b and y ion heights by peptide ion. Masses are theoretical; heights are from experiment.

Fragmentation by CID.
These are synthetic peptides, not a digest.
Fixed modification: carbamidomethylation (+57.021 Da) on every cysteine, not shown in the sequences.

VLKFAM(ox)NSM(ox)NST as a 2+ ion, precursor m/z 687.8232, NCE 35
213.160, 5 = b2+
341.255, 13 = b3+
353.701, 6 = b6++
468.176, 9 = y4+
488.323, 6 = b4+
555.208, 26 = y5+
559.360, 47 = b5+
581.747, 24 = y10++
628.294, 3 = b11++
638.289, 32 = y11++
669.251, 31 = y6+
706.396, 1 = b6+
816.286, 36 = y7+
907.471, 36 = b8+
1034.392, 100 = y9+
1162.487, 44 = y10+

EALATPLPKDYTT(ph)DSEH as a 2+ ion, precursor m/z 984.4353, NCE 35
314.171, 4 = b3+
372.151, 20 = y3+
385.208, 3 = b4+
486.256, 11 = b5+
487.178, 26 = y4+
524.169, 7 = y8++
583.309, 4 = b6+
588.216, 2 = y9++
600.319, 4 = b11++
636.743, 7 = y10++
650.843, 10 = b12++
668.192, 6 = y5+
693.285, 17 = y11++
696.393, 24 = b7+
741.350, 38 = b13++
769.240, 10 = y6+
792.335, 100 = y13++
793.445, 22 = b8+
798.863, 10 = b14++
827.853, 17 = y14++
842.379, 9 = b15++
884.396, 24 = y15++
906.901, 27 = b16++
919.914, 20 = y16++
921.540, 86 = b9+
932.303, 29 = y7+
1036.567, 20 = b10+
1047.330, 12 = y8+
1175.425, 10 = y9+
1199.631, 7 = b11+
1272.478, 52 = y10+
1300.678, 5 = b12+
1385.562, 14 = y11+
1481.692, 6 = b13+
1482.615, 60 = y12+
1583.662, 6 = y13+
1596.719, 5 = b14+
1654.700, 2 = y14+
1812.794, 6 = b16+

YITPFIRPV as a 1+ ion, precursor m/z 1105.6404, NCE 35
371.240, 2 = y3+
378.202, 3 = b3+
484.324, 3 = y4+
622.324, 6 = b5+
631.393, 1 = y5+
728.445, 25 = y6+
735.408, 8 = b6+
829.493, 6 = y7+
891.509, 100 = b7+
942.577, 3 = y8+
988.561, 16 = b8+

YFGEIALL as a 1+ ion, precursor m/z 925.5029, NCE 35
311.139, 2 = b2+
429.307, 2 = y4+
497.203, 5 = b4+
610.287, 15 = b5+
615.371, 1 = y6+
681.324, 48 = b6+
794.408, 100 = b7+

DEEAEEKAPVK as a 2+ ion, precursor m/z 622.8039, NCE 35
245.077, 25 = b2+
246.181, 6 = y2+
343.234, 37 = y3+
374.119, 27 = b3+
400.729, 2 = y7++
414.271, 48 = y4+
416.172, 7 = b7++
436.248, 16 = y8++
445.157, 18 = b4+
451.691, 5 = b8++
500.769, 72 = y9++
542.366, 50 = y5+
549.751, 16 = b10++
565.290, 100 = y10++
574.199, 35 = b5+
671.409, 48 = y6+
703.242, 19 = b6+
800.451, 54 = y7+
831.337, 8 = b7+
871.488, 59 = y8+
902.374, 43 = b8+
999.427, 1 = b9+
1000.531, 30 = y9+
1098.495, 32 = b10+

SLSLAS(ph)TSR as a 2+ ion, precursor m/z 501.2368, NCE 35
175.119, 9 = y1+
201.123, 39 = b2+
262.151, 7 = y2+
265.602, 3 = y4++
288.155, 14 = b3+
301.121, 3 = y5++
357.663, 4 = y6++
363.199, 6 = y3+
401.239, 56 = b4+
457.721, 13 = y8++
472.277, 73 = b5+
530.197, 24 = y4+
601.234, 37 = y5+
639.275, 2 = b6+
714.318, 23 = y6+
740.323, 6 = b7+
801.350, 100 = y7+
827.355, 3 = b8+

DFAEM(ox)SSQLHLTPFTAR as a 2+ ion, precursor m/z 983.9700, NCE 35
347.204, 2 = y3+
463.182, 2 = b4+
591.325, 100 = y5+
592.333, 32 = y10++
610.218, 2 = b5+
679.365, 5 = y12++
692.373, 78 = y6+
697.250, 2 = b6+
752.882, 15 = y13++
805.457, 44 = y7+
817.404, 5 = y14++
852.922, 7 = y15++
912.340, 5 = b8+
926.457, 39 = y16++
942.516, 73 = y8+
1025.424, 10 = b9+
1055.600, 20 = y9+
1162.483, 22 = b10+
1183.658, 7 = y10+
1270.690, 10 = y11+
1275.567, 39 = b11+
1357.722, 10 = y12+
1376.615, 46 = b12+
1792.821, 5 = b16+